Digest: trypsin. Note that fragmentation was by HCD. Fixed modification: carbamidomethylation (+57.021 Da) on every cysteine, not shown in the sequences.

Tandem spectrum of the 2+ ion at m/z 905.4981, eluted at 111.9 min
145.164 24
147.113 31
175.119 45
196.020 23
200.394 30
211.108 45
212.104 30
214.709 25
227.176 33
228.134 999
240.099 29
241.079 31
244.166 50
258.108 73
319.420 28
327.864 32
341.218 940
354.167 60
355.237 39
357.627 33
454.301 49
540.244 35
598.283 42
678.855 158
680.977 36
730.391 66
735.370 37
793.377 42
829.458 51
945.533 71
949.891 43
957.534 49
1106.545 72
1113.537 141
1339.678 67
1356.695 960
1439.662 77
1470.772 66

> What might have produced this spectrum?
#1 VQLIPSSQGAVQMNLPK: 99%

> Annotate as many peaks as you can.
b(2) 228.134, y(13) 1356.695, b(3) 341.218, y(13)++ 678.855, y(6) 730.391, y(7) 829.458, y(2) 244.166, b(4) 454.301, b(2)-NH3 211.108, QLI internal 355.237, LI internal 227.176, y(1) 147.113

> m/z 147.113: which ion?
m/z 147.113 is assigned as y(1), that is, the last residue (K), charge 1+.